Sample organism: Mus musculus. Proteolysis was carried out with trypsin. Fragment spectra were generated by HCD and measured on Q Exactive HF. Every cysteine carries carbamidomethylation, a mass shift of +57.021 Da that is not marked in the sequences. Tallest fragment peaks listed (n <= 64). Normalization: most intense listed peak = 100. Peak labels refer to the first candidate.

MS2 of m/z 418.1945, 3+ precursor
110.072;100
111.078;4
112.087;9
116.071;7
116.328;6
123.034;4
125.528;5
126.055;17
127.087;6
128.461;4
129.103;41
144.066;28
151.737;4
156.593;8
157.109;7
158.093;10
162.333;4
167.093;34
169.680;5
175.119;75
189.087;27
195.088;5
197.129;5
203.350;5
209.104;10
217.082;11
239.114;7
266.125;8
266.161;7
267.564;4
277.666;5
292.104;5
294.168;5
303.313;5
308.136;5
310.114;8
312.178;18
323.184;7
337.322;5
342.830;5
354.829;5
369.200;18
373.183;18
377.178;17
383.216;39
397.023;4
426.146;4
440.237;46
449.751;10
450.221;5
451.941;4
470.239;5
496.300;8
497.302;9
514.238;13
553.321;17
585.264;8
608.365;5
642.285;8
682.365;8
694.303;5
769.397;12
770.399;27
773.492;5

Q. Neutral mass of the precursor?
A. A neutral mass of 1251.562 Da follows from (m/z − 1.00728) × 3.

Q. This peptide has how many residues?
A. The peptide has 11 residues.

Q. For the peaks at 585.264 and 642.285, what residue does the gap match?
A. The spacing comes out at 57.021. That corresponds to glycine (G), residue mass 57.021.

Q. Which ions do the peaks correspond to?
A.
mz,ion
110.07,imm. H
112.09,imm. R-NH3
157.11,y1-H2O
158.09,y1-NH3
175.12,y1
373.18,b3
377.18,y3
470.24,b4
514.24,y4
585.26,b5
642.29,b6

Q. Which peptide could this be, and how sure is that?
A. RTDPDGPHSDR
ID confidence: 99%

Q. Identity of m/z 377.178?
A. The ion observed at m/z 377.178 is y3. It represents the last 3 residues (SDR), charge 1+.

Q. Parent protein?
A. Dipeptidyl peptidase 8 (Dpp8, Q80YA7), residues 82 to 92.

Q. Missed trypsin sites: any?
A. 1, located after R1.

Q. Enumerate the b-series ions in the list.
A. b3, b4, b5 and b6.